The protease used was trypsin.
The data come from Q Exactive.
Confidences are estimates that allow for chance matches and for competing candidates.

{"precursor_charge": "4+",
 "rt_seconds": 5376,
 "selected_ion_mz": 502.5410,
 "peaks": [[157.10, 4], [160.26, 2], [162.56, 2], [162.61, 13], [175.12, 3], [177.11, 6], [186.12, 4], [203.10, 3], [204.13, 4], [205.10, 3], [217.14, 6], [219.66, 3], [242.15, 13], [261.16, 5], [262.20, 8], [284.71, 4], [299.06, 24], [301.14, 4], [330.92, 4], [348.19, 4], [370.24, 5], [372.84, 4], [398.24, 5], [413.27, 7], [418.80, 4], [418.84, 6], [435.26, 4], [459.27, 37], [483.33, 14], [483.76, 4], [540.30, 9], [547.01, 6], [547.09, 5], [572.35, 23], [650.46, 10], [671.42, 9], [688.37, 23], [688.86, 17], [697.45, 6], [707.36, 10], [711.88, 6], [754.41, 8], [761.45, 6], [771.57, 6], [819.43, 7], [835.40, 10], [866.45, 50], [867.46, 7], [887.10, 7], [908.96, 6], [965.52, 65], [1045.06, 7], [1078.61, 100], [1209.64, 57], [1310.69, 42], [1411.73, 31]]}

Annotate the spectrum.
y2 (204.13), y3 (261.16), y4 (348.19), y8 (866.45), y9 (965.52), y10 (1078.61), y11 (1209.64), y12 (1310.69), y13 (1411.73), b4 (370.24), b5 (483.33), b7 (697.45), y2-H2O (186.12), y14-NH3 2+ (754.41), b4-NH3 2+ (177.11), internal-TT (203.10), internal-GAI (242.15)

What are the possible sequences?
LKGAILTTMLVTRNFSGGK
P(correct): 99%

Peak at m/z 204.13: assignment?
m/z 204.13 is due to y2, that is, the last 2 residues (GK), charge 1+.

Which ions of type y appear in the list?
y2, y3, y4, y8, y9, y10, y11, y12 and y13.

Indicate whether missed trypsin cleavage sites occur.
2, C-terminal to K2 and R13.

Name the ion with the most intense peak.
That peak, m/z 1078.61, is y10: the last 10 residues (LVTRNFSGGK), charge 1+.